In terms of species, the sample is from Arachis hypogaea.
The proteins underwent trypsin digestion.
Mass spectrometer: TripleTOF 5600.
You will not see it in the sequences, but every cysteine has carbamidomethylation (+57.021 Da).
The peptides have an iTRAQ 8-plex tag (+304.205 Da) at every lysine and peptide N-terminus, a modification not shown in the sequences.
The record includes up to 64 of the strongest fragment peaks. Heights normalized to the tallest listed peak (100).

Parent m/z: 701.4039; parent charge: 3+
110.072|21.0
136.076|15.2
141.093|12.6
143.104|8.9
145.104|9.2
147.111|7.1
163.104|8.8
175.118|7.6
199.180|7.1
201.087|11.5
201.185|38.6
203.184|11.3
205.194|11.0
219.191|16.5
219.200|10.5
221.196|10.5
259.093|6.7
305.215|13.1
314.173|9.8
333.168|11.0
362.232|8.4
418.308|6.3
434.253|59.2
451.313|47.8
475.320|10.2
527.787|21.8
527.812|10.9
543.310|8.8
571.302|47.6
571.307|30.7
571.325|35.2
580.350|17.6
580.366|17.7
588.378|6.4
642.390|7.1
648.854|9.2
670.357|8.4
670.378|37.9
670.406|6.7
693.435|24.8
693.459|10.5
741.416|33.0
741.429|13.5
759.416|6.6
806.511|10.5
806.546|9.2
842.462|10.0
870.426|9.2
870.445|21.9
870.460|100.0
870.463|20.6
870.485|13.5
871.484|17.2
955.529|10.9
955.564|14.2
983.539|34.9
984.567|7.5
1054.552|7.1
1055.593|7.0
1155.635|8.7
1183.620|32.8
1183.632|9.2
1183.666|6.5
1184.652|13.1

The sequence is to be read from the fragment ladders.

The neutral mass is 2101.190 Da for the 3+ precursor at m/z 701.4039.

Starting from water plus a proton (19.018), the y series reads from the C-terminus:
y1 451.313: +432.295 = K(+304.21)
y2 580.366: +129.053 = E
y3 693.435: +113.069 = L/I
y4 806.511: +113.076 = L/I
Delta mass, final y ion to intact peptide (MH+): 1295.69 = unidentified residues

b series, reading in from the N-terminus, initial value a proton (1.007):
b1 434.253: +433.246 = E with the terminal +304.21
b2 571.307: +137.054 = H
b3 670.378: +99.071 = V
b4 741.416: +71.038 = A
b5 870.463: +129.047 = E
b6 983.539: +113.076 = L/I
b8 1183.632: +200.093 = possibly A + E (order not shown)

Joining the ladders at b 1183.632 and y 806.511: 113.06 = L/I

What the steps support is EHVAEL(200.093 Da)LLLEK; they leave the rest open. L stands for leucine or isoleucine, which have the same mass.

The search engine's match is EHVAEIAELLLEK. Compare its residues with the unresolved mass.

- AE: calculated 200.080, observed 200.093
Whole peptide: calculated 2101.224 Da, measured 2101.190.

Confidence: 99%
Assignments: {"451.31": "y_1", "580.37": "y_2", "693.44": "y_3", "806.51": "y_4", "434.25": "b_1", "571.31": "b_2", "670.38": "b_3", "741.42": "b_4", "870.46": "b_5", "983.54": "b_6", "527.79": "b_7(2+)", "1183.63": "b_8", "648.85": "b_9(2+)", "543.31": "a_2", "642.39": "a_3", "842.46": "a_5", "110.07": "Imm-H"}